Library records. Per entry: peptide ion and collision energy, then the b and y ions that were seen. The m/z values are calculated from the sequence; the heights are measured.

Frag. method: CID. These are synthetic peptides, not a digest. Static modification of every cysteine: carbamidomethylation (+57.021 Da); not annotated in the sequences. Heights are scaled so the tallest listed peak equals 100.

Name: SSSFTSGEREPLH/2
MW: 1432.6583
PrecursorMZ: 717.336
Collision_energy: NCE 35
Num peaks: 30
262.103 1 b3
269.161 2 y2
366.214 19 y3
390.704 1 y6++
409.172 1 b4
419.214 1 y7++
462.730 3 y8++
470.212 1 b9++
495.256 4 y4
510.219 2 b5
513.254 10 y9++
583.260 1 b11++
586.788 17 y10++
597.251 1 b6
630.304 42 y11++
639.802 2 b12++
651.357 22 y5
654.273 1 b7
673.820 9 y12++
780.400 7 y6
783.316 2 b8
837.421 26 y7
924.453 38 y8
939.417 12 b9
1025.501 28 y9
1068.459 45 b10
1165.512 4 b11
1172.569 4 y10
1259.601 2 y11
1278.596 100 b12

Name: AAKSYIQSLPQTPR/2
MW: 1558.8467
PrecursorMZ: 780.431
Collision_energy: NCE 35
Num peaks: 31
271.176 2 b3
272.172 4 y2
358.208 4 b4
373.219 3 y3
425.227 1 b8++
501.278 2 y4
520.298 1 y9++
521.272 6 b5
530.295 1 b10++
594.325 1 b11++
598.331 100 y5
601.830 1 y10++
634.356 19 b6
645.346 1 y11++
693.375 1 b13++
709.394 22 y12++
711.415 14 y6
744.912 4 y13++
762.414 19 b7
798.447 30 y7
849.446 7 b8
926.505 38 y8
962.531 49 b9
1039.589 19 y9
1059.583 1 b10
1187.642 4 b11
1202.653 12 y10
1288.690 7 b12
1289.685 24 y11
1385.742 1 b13
1417.780 1 y12

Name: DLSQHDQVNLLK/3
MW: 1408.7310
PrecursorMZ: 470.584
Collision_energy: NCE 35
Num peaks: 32
147.113 10 y1
187.144 7 y3++
229.118 88 b2
244.166 48 y4++
260.197 10 y2
291.138 3 b5++
293.700 5 y5++
316.150 16 b3
348.651 11 b6++
357.729 25 y6++
373.281 15 y3
412.680 12 b7++
415.243 10 y7++
444.209 14 b4
462.215 31 b8++
483.772 100 y8++
487.324 68 y4
519.236 7 b9++
547.801 69 y9++
575.778 22 b10++
581.268 12 b5
586.392 39 y5
632.320 8 b11++
647.859 66 y11++
696.295 7 b6
714.451 15 y6
824.353 3 b7
829.478 9 y7
923.422 1 b8
966.537 9 y8
1037.465 1 b9
1150.549 1 b10

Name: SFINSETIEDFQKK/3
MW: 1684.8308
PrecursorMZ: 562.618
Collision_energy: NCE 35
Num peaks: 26
202.137 1 y3++
235.108 9 b2
275.208 1 y2
333.184 1 y5++
348.192 1 b3
397.706 1 y6++
403.266 1 y3
454.248 1 y7++
462.235 1 b4
504.772 1 y8++
549.267 1 b5
612.809 3 y10++
665.362 1 y5
669.830 21 y11++
726.372 100 y12++
770.370 1 b13++
779.357 1 b7
794.404 1 y6
799.907 2 y13++
892.441 1 b8
907.488 1 y7
1008.536 1 y8
1021.484 1 b9
1136.511 1 b10
1137.579 1 y9
1411.638 1 b12